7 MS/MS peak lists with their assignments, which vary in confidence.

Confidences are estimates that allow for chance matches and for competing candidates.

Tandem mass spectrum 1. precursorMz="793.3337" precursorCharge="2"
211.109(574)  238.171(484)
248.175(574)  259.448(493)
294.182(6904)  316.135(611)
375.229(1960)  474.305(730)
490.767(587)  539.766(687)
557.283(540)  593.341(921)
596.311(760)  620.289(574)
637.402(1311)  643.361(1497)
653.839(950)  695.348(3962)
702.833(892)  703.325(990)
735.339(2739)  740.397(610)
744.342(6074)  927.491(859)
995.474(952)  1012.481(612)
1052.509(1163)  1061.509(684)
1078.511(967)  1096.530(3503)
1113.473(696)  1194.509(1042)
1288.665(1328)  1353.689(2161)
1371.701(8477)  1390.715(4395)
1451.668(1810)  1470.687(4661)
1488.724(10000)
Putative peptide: T(ph)PLTS(ph)ADEHVHSK(+4)
Confidence: good, 90%
Other contenders: T(ph)PLT(ph)SADEHVHSK(+4) (speculative, 5%)
These differ only in where the modification sits.
Backbone bonds with an ion: 6 of 12
Species: Homo sapiens
Precursor neutral mass: 1584.653 Da
Order not shown by the fragments: P2-L3, T4-D7, E8-H9, S12-K13
Matched peaks for the leading candidate:
238.171: y2
375.229: y3
474.305: y4
740.397: y6
1194.509: y10
702.833: y12 2+
593.341: y5-H2O
995.474: y9-H3PO4
1096.530: y10-H3PO4
653.839: y12-H3PO4 2+
294.182: b3-H3PO4
1113.473: b10-H3PO4
744.342: prec-H3PO4 2+

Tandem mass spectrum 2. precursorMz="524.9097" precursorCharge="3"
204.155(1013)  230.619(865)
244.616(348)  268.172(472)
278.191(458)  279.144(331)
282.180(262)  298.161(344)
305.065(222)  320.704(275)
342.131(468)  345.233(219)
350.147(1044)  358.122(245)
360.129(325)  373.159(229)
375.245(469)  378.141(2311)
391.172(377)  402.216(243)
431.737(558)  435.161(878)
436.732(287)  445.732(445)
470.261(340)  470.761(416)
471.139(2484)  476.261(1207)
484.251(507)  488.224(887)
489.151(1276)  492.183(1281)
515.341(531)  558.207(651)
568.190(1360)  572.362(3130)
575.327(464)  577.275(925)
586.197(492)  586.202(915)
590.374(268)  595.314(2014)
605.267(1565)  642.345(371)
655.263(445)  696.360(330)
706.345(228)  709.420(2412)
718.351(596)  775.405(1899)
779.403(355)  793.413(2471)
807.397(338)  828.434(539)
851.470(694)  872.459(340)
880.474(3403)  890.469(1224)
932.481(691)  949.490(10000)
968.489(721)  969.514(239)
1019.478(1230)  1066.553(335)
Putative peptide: HS(ph)PSPPPPTPTESR(+6)
Confidence: firm, 98%
Backbone bonds with an ion: 8 of 13
Species: Homo sapiens
Precursor neutral mass: 1571.707 Da
Order not shown by the fragments: H1-S2, P3-S4, P10-E12, S13-R14
Matched peaks:
268.172: y2
595.314: y5
298.161: y5 2+
696.360: y6
793.413: y7
890.469: y8
445.732: y8 2+
305.065: b2
489.151: b4
586.202: b5
342.131: b6 2+
775.405: y7-H2O
872.459: y8-H2O
436.732: y8-H2O 2+
969.514: y9-H2O
1066.553: y10-H2O
391.172: b4-H3PO4
471.139: b4-H2O
488.224: b5-H3PO4
568.190: b5-H2O
244.616: b5-H3PO4 2+
558.207: a5

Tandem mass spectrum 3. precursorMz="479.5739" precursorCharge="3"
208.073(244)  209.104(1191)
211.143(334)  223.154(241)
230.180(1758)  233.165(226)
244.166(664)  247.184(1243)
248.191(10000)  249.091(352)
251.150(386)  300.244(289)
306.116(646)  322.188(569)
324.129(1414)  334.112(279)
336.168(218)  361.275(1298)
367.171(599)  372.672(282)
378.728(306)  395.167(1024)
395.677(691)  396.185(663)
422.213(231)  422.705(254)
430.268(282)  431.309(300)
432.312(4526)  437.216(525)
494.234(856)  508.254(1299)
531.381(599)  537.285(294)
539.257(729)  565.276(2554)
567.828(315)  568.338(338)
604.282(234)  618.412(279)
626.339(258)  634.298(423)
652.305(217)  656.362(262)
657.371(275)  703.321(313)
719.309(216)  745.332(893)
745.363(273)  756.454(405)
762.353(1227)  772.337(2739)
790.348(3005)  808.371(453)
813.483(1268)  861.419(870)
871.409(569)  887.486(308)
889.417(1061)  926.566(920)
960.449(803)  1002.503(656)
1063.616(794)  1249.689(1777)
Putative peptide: ADAHLGSS(ph)SVALPK(+4)
Confidence: good, 85%
Other contenders: ADAHLGS(ph)SSVALPK(+4) (speculative, 10%)
These differ only in where the modification sits.
Backbone bonds with an ion: 9 of 13
Species: Homo sapiens
Precursor neutral mass: 1435.700 Da
Order not shown by the fragments: A1-H4, P13-K14
Matched peaks for the leading candidate:
248.191: y2
361.275: y3
432.312: y4
531.381: y5
618.412: y6
395.167: b4
508.254: b5
565.276: b6
652.305: b7
230.180: y2-H2O
634.298: b7-H2O
367.171: a4
322.188: internal AHL
324.129: internal DAH
437.216: internal DAHL

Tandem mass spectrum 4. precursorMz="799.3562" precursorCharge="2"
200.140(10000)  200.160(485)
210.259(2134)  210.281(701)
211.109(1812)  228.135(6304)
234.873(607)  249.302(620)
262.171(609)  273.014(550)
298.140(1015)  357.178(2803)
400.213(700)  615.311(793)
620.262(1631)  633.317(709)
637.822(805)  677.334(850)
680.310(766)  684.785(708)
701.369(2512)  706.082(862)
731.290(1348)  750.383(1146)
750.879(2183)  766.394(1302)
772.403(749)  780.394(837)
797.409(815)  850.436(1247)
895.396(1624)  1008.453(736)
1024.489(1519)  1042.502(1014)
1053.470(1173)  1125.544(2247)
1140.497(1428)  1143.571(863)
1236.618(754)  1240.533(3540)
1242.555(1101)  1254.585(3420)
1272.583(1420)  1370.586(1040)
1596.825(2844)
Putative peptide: NLETSSAFQSSS(ph)QK(+4)
Confidence: tentative, 50%
Other contenders: NLETSSAFQSS(ph)SQK(+4) (speculative, 25%); NLETSSAFQS(ph)SSQK(+4) (speculative, 15%)
These differ only in where the modification sits.
Species: Homo sapiens
Precursor neutral mass: 1596.698 Da
Matched peaks for the leading candidate:
620.262: y5
895.396: y7
1053.470: y9
1140.497: y10
1370.586: y12
228.135: b2
357.178: b3
262.171: y2-NH3
731.290: y6-NH3
797.409: y7-H3PO4
1042.502: y10-H3PO4
1143.571: y11-H3PO4
211.109: b2-NH3
200.140: a2
750.383: prec-H3PO4 2+

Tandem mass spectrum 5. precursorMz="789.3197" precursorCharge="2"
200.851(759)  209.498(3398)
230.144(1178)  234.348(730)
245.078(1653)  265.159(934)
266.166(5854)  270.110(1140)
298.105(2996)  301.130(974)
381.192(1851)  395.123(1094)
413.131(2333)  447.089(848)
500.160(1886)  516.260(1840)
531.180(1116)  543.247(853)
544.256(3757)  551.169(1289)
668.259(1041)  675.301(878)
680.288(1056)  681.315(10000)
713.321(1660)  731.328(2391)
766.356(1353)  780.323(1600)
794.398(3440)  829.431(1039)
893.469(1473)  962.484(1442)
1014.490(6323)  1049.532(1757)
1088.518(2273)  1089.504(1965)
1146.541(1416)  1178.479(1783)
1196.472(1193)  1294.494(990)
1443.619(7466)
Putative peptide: EGEDSS(ph)VIHYDDK(+4)
Confidence: fair, 75%
Other contenders: EGEDS(ph)SVIHYDDK(+4) (speculative, 20%)
These differ only in where the modification sits.
Species: Homo sapiens
Precursor neutral mass: 1576.625 Da
Matched peaks for the leading candidate:
266.166: y2
381.192: y3
544.256: y4
681.315: y5
794.398: y6
893.469: y7
962.484: y8-H3PO4
298.105: b3-H2O
413.131: b4-H2O
500.160: b5-H2O
780.323: prec-H2O 2+
245.078: internal ED
301.130: internal HY
531.180: internal HYDD

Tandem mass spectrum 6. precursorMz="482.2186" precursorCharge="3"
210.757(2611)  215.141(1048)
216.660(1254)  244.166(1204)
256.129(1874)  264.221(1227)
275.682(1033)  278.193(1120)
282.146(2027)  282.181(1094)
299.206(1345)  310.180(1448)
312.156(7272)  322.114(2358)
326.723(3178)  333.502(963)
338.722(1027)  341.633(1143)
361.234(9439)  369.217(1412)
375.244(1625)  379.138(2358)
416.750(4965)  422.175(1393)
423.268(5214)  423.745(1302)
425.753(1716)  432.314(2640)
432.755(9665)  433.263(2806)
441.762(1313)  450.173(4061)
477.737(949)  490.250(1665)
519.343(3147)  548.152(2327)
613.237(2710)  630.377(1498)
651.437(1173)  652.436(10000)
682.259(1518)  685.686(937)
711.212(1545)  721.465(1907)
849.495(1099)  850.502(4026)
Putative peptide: S(ph)DHGAYSQSPAIK(+4)
Confidence: firm, 99%
Backbone bonds with an ion: 5 of 12
Species: Homo sapiens
Precursor neutral mass: 1443.634 Da
Order not shown by the fragments: S1-A5, S7-Q8, P10-A11, I12-K13
Matched peaks:
264.221: y2
432.314: y4
216.660: y4 2+
519.343: y5
548.152: b5
711.212: b6
630.377: y6-NH3
322.114: b3-H3PO4
379.138: b4-H3PO4
450.173: b5-H3PO4
613.237: b6-H3PO4
256.129: internal SPA
282.181: internal PAI

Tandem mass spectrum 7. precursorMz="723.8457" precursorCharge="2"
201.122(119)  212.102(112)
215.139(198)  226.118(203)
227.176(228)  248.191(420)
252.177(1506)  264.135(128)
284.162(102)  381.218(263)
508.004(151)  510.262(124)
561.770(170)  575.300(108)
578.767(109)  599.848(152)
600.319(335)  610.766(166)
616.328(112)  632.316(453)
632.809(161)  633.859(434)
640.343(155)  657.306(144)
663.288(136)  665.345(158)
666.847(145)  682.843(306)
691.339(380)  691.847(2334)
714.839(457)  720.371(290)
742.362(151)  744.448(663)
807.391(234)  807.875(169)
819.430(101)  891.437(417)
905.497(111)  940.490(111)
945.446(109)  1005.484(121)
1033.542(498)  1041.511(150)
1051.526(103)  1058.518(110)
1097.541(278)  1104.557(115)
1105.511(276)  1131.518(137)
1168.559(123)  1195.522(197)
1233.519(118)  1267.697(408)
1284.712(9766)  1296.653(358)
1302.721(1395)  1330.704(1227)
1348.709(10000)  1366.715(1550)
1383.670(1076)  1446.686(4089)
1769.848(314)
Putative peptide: LLS(ph)FR(+6)SM(ox)EEAR(+6)
Confidence: tentative, 45%
Other contenders: LLSFR(+6)S(ph)M(ox)EEAR(+6) (tentative, 40%)
These differ only in where the modification sits.
Species: Homo sapiens
Precursor neutral mass: 1445.677 Da
Matched peaks for the leading candidate:
252.177: y2
381.218: y3
510.262: y4
657.306: y5
610.766: y9 2+
227.176: b2
1195.522: b9
561.770: y9-H3PO4 2+
578.767: y9-CH4SO 2+
1097.541: b9-H3PO4
1131.518: b9-CH4SO
691.847: prec-CH4SO 2+
714.839: prec-H2O 2+
1446.686: prec

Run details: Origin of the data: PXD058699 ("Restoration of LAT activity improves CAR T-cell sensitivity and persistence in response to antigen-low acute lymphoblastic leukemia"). The sample material stems from Homo sapiens. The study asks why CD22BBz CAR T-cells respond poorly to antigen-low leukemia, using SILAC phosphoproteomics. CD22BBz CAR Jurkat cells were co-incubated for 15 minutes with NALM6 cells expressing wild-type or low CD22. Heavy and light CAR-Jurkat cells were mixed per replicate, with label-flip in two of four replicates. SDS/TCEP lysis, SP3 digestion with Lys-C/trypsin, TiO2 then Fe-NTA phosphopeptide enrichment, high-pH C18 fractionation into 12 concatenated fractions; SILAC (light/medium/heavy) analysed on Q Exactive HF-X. Digestion of the proteins employed trypsin. Note that the instrument was Q Exactive HF-X. The software merged each recognised isotope cluster into one peak at charge 1.